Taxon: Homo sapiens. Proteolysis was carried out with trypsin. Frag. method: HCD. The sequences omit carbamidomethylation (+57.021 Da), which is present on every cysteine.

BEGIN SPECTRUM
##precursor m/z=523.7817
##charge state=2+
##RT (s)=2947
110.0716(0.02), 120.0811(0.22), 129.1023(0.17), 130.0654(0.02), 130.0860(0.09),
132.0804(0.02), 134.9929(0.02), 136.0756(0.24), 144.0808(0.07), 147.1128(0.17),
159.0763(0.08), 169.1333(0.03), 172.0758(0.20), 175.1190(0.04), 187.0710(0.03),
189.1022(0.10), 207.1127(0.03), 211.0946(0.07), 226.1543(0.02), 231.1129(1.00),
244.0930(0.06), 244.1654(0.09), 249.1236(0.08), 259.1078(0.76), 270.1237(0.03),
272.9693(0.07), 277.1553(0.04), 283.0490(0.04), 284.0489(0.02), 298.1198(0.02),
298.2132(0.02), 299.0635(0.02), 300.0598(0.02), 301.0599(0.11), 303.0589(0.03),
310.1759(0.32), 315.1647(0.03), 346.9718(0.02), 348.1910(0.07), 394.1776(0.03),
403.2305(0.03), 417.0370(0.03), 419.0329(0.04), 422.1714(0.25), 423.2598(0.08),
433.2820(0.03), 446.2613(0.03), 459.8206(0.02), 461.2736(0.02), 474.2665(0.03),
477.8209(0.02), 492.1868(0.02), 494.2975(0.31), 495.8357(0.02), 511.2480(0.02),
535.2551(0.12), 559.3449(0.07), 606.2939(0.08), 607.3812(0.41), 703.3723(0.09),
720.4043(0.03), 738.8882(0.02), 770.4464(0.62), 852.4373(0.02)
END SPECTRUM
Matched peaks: y1 (147.1128) | y2 (310.1759) | y3 (423.2598) | y4 (494.2975) | y5 (607.3812) | y6 (770.4464) | y1-H2O (129.1023) | y1-NH3 (130.0860) | b2-H2O (259.1078) | b3-H2O (422.1714) | b4-H2O (535.2551) | b5-H2O (606.2939) | a2 (249.1236) | int(YL) (277.1553) | int(LAL) (298.2132) | int(YLA) (348.1910) | int(YLAL) (461.2736) | imm. F (120.0811) | imm. Y (136.0756)
Hits: {"[Acetyl]-SFYLALYK": "very high, 99%"}
PTMs: acetylation on the N-terminus
Precursor error: +0.4 ppm
Protein's organism: Homo sapiens
Order not fixed by the main ion series: S1-F2